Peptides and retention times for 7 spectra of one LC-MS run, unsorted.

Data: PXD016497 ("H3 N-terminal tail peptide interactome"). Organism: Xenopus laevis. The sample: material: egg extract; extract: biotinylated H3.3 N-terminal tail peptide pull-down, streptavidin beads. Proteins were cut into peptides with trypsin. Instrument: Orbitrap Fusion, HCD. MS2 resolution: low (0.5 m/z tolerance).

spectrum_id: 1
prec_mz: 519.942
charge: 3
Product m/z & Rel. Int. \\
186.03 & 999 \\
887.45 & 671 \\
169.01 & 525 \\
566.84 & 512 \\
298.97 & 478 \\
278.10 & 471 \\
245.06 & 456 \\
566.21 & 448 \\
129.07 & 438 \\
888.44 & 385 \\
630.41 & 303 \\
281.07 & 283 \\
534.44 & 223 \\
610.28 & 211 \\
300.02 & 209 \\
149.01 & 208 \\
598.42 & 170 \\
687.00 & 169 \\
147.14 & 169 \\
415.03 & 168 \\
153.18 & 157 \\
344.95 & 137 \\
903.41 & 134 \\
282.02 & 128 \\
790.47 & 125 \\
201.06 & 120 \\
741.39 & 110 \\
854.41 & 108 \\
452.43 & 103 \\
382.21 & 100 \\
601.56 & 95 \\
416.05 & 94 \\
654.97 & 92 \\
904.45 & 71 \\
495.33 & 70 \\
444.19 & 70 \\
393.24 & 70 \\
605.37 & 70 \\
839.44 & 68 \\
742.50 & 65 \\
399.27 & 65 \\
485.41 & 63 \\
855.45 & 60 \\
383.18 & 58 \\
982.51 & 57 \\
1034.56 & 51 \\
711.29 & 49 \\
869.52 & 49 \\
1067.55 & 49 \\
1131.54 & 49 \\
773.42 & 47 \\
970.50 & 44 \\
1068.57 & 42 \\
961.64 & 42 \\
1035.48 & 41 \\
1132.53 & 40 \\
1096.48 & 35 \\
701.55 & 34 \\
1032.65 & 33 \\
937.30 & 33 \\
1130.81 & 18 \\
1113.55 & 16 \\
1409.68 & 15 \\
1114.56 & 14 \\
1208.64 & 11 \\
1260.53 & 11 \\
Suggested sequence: GQIGAPM[Oxidation]PGKVIDMK [0.99]
Identified fragments: y1 147.14, y2 278.10, y3 393.24, y5 605.37, y7 790.47, y8 887.45, y8(2+) 444.19, y10 1131.54, y10(2+) 566.21, y11(2+) 601.56, y12(2+) 630.41, y13(2+) 687.00, b2 186.03, b3 298.97, y1-H2O 129.07, y7-NH3 773.42, y8-H2O 869.52, b2-NH3 169.01, b3-H2O 281.07, a5 399.27, y8+i 888.44, y10+i 1132.53
Eluted at 33.2 min

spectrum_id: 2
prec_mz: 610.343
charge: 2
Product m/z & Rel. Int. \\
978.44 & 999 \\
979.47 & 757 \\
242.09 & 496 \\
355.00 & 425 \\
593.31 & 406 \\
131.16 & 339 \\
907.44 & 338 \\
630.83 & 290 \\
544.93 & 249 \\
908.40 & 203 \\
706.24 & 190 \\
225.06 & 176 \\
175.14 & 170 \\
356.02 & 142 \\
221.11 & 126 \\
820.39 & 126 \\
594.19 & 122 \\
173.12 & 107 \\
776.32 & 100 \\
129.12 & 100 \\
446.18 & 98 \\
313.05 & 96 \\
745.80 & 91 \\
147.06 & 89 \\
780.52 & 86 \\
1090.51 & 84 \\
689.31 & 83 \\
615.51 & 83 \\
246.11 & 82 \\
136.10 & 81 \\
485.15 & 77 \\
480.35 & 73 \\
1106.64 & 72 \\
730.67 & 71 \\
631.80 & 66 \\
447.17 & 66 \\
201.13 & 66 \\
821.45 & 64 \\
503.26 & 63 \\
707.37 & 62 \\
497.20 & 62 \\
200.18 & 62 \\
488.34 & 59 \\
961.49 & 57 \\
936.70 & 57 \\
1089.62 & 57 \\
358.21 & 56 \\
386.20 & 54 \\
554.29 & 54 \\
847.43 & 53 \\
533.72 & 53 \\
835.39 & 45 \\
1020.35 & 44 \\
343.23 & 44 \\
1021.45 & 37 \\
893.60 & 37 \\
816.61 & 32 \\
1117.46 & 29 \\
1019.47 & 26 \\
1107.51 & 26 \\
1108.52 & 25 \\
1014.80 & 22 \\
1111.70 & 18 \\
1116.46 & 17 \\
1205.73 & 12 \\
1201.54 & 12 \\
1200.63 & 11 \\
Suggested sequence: LQASNIFTVAR [0.99]
Identified fragments: y1 175.14, y2 246.11, y4 446.18, y5 593.31, y6 706.24, y7 820.39, y8 907.44, y9 978.44, y10 1106.64, b2 242.09, b3 313.05, y6-NH3 689.31, y9-NH3 961.49, y10-H2O(2+) 544.93, b2-NH3 225.06, b5-NH3 497.20, a8 847.43, y5+i 594.19, y6+i 707.37, y7+i 821.45, y8+i 908.40, y9+i 979.47, y10+i 1107.51
Eluted at 51.8 min

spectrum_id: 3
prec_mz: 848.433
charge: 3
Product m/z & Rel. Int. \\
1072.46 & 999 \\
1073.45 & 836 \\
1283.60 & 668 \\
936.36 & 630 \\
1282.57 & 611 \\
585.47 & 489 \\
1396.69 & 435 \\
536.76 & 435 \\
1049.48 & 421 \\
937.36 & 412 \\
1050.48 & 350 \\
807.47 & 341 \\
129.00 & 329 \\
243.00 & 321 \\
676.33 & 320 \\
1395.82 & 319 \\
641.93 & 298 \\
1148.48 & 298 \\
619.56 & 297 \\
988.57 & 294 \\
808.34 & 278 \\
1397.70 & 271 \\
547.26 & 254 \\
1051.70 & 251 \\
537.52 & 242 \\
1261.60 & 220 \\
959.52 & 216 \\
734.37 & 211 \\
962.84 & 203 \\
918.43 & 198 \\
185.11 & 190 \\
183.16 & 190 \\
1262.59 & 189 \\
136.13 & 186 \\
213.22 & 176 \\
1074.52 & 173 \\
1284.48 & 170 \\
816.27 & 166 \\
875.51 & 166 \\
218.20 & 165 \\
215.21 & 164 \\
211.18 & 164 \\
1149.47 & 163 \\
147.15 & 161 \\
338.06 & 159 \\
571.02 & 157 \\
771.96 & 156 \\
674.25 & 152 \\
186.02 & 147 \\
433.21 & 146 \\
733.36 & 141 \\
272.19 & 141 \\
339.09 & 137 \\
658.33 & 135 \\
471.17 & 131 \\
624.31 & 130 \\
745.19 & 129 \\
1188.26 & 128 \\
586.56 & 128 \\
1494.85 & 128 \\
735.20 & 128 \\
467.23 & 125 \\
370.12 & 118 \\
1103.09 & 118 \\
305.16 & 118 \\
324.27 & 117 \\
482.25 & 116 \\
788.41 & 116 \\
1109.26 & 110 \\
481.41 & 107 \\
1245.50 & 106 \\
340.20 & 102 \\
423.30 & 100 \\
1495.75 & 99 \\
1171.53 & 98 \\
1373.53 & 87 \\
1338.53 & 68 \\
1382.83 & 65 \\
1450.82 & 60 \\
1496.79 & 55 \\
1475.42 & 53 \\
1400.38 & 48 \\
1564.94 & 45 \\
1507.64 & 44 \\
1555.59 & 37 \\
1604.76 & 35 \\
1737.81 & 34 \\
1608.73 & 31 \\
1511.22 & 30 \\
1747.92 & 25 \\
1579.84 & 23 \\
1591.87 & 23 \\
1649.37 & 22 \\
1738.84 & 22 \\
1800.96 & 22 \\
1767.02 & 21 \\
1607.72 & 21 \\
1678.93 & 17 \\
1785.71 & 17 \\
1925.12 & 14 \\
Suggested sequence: [Gln->pyro-Glu]-QLIEEHPNQPLLVLEMENGASAK [0.99]
Identified fragments: y1 147.15, y2 218.20, y3 305.16, y5 433.21, y6 547.26, y7 676.33, y8 807.47, y9 936.36, y10 1049.48, y11 1148.48, y12 1261.60, b3 338.06, b4 467.23, b6 733.36, b9 1072.46, b9(2+) 536.76, b10(2+) 585.47, b11 1282.57, b11(2+) 641.93, b12 1395.82, b13 1494.85, b14 1607.72, y1-H2O 129.00, y7-H2O 658.33, y9-H2O 918.43, a14 1579.84, y9+i 937.36, y10+i 1050.48, b9+i 1073.45, y11+i 1149.47, y12+i 1262.59, b13+i 1495.75
Eluted at 93.7 min

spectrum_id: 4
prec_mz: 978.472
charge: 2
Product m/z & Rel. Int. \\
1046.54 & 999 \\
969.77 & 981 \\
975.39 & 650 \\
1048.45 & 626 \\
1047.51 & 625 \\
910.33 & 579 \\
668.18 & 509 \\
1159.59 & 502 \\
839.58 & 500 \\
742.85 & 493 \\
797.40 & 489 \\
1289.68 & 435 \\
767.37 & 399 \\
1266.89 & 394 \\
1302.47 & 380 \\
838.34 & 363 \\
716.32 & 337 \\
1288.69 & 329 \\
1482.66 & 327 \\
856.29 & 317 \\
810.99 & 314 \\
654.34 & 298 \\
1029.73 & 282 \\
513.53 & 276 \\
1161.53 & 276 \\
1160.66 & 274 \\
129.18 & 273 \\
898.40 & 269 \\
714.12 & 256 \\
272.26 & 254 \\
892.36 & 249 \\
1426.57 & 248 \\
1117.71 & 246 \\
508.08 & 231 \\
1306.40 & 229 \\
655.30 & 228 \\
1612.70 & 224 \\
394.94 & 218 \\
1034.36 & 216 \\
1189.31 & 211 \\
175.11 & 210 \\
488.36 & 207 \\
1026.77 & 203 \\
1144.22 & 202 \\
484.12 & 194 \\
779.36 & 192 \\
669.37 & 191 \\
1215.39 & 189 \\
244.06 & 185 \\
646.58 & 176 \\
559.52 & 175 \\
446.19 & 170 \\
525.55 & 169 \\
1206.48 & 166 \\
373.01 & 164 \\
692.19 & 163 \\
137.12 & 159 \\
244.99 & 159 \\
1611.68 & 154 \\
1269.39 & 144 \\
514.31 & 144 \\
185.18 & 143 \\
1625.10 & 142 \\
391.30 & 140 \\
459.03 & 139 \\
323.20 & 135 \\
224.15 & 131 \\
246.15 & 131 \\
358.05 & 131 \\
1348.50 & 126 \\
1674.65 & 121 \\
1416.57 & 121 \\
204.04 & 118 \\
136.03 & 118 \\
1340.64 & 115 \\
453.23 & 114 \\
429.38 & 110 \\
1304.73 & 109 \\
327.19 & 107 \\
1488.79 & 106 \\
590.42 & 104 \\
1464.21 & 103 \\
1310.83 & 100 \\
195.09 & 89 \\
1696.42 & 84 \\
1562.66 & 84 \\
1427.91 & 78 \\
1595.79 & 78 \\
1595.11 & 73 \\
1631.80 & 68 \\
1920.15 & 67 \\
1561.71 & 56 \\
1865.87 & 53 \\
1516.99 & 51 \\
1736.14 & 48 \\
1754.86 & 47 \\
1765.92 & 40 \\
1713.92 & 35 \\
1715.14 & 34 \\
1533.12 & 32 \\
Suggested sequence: SGTVEGHELHAALGAMGYR [0.98]
Identified fragments: y1 175.11, y6 654.34, y7 767.37, y8 838.34, y10 1046.54, y11 1159.59, y12 1288.69, y14 1482.66, y15 1611.68, y16(2+) 856.29, b7 668.18, b8 797.40, b9 910.33, b13 1302.47, b16 1561.71, y4-H2O 508.08, b4-H2O 327.19, b8-H2O 779.36, a5 446.19, b9-H2O or y9-NH3 892.36, p-H2O(2+) 969.77, imm(Y) 136.03, b7+i 669.37, y11+i 1160.66
Eluted at 37.9 min

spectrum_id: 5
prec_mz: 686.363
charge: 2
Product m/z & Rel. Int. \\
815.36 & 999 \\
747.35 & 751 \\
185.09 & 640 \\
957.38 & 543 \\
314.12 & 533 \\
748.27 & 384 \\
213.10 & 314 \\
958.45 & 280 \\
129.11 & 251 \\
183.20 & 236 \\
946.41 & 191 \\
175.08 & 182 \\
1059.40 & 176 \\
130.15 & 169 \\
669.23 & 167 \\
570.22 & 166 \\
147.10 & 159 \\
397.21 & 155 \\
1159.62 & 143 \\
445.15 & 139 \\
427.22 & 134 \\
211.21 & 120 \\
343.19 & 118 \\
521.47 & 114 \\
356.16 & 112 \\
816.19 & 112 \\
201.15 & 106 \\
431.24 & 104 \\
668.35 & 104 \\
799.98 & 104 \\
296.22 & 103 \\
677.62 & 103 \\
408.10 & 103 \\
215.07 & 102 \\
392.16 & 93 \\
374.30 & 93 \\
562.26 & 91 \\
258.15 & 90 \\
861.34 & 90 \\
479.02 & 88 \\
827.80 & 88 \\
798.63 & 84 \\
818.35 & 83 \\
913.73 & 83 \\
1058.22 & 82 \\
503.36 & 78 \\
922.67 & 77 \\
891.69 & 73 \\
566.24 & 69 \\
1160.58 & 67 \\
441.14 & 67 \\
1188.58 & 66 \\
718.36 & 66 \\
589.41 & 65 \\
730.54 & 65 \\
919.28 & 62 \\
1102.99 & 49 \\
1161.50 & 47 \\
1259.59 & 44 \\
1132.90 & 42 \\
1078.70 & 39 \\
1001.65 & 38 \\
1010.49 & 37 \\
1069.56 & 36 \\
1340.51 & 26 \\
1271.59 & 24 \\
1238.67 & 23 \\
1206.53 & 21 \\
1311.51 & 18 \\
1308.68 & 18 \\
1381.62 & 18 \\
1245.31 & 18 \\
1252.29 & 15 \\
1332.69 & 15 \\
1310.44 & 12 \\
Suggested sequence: VLTTPIPEENMK [0.99]
Identified fragments: y1 147.10, y3 392.16, y6 747.35, y8 957.38, y10 1159.62, b2 213.10, b3 314.12, y1-H2O 129.11, y4-H2O 503.36, b3-H2O 296.22, b4-H2O 397.21, a2 185.09, y6(2+) or y3-H2O 374.30, p-H2O(2+) 677.62, y6+i 748.27, y8+i 958.45, y10+i 1160.58
Eluted at 43.0 min

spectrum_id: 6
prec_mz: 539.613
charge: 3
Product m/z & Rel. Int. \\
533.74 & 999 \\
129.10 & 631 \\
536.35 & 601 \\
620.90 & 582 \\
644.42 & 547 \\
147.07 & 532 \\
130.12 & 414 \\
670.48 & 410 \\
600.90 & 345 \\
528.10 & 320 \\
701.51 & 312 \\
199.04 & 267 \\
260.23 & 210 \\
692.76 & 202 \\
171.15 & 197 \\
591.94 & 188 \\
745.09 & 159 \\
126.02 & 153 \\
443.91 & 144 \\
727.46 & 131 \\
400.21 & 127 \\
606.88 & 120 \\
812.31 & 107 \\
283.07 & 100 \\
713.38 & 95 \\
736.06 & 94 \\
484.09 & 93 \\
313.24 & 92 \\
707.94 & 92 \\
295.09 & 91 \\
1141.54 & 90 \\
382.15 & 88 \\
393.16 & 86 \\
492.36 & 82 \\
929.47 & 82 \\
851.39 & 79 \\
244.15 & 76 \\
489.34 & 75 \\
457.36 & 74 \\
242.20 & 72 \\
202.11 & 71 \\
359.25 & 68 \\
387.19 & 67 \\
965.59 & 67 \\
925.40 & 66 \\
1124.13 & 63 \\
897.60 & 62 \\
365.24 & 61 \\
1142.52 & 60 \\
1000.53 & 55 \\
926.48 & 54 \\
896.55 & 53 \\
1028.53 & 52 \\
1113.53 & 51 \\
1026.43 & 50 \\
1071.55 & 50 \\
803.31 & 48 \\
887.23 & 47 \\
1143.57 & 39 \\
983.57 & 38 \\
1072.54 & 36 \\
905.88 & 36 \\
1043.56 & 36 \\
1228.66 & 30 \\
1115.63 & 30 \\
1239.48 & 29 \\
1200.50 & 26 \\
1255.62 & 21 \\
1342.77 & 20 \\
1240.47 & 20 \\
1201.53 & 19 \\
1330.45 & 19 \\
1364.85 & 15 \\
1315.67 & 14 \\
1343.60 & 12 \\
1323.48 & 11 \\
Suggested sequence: QSNSEANLREEVLK [0.99]
Identified fragments: y1 147.07, y2 260.23, y3 359.25, y6(2+) 387.19, y7(2+) 443.91, y9 1071.55, y9(2+) 536.35, y10 1200.50, y10(2+) 600.90, y11(2+) 644.42, y12(2+) 701.51, y13(2+) 745.09, y1-H2O 129.10, y2-H2O 242.20, y10-H2O(2+) 591.94, b2-NH3 199.04, b3-NH3 313.24, b4-NH3 400.21, b7-H2O 713.38, b11-H2O(2+) 620.90, b12-H2O(2+) 670.48, y12-H2O(2+) or y12-NH3(2+) 692.76, b13(2+) or y13-H2O(2+) 736.06, p-H2O(3+) 533.74, y9+i 1072.54, y10+i 1201.53
Eluted at 15.1 min

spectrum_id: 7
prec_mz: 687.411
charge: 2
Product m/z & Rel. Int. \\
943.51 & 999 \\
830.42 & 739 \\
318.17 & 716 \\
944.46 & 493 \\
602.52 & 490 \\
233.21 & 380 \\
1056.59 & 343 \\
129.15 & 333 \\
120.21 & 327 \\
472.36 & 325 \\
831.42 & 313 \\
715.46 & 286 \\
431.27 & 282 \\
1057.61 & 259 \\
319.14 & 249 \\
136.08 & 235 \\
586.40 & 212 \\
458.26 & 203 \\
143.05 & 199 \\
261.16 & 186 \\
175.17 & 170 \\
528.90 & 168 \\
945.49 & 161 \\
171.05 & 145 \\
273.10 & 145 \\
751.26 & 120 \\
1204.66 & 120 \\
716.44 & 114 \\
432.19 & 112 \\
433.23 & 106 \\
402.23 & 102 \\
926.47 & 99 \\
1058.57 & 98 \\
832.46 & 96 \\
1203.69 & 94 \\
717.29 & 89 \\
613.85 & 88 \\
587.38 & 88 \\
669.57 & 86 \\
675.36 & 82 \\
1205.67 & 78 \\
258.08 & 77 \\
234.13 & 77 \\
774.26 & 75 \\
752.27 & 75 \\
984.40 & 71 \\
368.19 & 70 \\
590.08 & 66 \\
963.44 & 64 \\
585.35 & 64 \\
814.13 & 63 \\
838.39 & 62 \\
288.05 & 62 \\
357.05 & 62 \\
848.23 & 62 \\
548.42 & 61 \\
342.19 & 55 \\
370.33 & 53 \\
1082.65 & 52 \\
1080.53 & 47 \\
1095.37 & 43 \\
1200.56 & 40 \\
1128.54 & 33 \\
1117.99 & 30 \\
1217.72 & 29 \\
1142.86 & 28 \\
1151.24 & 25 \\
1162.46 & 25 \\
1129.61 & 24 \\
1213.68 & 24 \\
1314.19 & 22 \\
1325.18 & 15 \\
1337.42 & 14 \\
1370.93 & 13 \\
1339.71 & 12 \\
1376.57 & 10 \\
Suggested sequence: GLFIIDEKGILR [0.99]
Identified fragments: y1 175.17, y2 288.05, y4 458.26, y5 586.40, y6 715.46, y7 830.42, y8 943.51, y8(2+) 472.36, y9 1056.59, y9(2+) 528.90, y10 1203.69, y10(2+) 602.52, b2 171.05, b3 318.17, b4 431.27, y8-NH3 926.47, a2 143.05, imm(F) 120.21, b4+i 432.19, y5+i 587.38, y6+i 716.44, y7+i 831.42, y8+i 944.46, y9+i 1057.61
Eluted at 69.2 min